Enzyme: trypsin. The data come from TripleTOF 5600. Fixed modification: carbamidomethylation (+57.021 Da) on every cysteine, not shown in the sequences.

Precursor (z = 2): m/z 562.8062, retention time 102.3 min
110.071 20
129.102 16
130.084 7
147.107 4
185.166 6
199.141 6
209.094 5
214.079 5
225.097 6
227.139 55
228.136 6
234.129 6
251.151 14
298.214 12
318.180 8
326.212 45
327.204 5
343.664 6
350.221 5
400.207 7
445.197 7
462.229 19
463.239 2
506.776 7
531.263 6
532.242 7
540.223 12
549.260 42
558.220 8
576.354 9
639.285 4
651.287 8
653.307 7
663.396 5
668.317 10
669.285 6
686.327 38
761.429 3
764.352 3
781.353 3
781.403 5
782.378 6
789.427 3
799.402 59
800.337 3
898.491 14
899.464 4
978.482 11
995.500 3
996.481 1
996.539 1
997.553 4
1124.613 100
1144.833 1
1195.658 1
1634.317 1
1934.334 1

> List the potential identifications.
1. (ac)-ALVLHSGSGNK	99%

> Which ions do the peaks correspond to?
{"Imm-H": 110.071, "y1-H2O": 129.102, "y1-NH3": 130.084, "a2": 199.141, "internal HS": 225.097, "b2": 227.139, "internal LH": 251.151, "a3": 298.214, "y3": 318.180, "b3": 326.212, "y7++": 343.664, "internal VLH": 350.221, "y8++": 400.207, "y5-NH3": 445.197, "y5": 462.229, "y6-H2O": 531.263, "y6-NH3": 532.242, "y6": 549.260, "b5": 576.354, "y7-H2O": 668.317, "y7-NH3": 669.285, "y7": 686.327, "y8-H2O": 781.403, "y8-NH3": 782.378, "b8-H2O": 789.427, "y8": 799.402, "y9": 898.491, "b10": 978.482, "parent": 1124.613}